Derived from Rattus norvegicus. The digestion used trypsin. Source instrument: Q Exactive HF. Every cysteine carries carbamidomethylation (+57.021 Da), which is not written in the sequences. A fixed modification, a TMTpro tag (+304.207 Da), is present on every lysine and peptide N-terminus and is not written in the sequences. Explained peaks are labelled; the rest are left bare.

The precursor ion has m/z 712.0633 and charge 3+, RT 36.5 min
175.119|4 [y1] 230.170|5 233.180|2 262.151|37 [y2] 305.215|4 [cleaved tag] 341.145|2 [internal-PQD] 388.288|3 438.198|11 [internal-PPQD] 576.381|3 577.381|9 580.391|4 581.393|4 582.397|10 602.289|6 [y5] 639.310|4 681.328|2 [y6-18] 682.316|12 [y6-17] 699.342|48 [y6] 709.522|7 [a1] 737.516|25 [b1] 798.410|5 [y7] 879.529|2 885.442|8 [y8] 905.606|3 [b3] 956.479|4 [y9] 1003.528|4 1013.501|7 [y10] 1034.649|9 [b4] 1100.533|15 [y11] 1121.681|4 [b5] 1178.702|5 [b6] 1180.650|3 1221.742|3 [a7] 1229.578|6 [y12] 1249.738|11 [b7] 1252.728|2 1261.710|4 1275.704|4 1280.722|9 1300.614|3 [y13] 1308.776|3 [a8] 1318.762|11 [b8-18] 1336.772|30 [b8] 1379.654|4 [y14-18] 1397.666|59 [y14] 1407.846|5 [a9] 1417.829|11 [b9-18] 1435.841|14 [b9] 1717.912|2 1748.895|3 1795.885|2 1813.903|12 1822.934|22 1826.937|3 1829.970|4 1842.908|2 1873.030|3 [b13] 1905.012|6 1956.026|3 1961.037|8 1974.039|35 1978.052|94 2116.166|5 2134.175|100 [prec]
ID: KPAESGASVPPQDSR
Chance of being right: 99%
PTMs: only the fixed ones
Calculated mass: 2133.1675 Da
Error: +0.3 ppm
Bonds covered: 12 of 14
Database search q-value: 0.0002
Protein match: Epsin-2 (Epn2, Q9Z1Z3)
Position in protein: 414-428
Precursor neutral mass: 2133.168 Da
Order taken from the database: P11-D13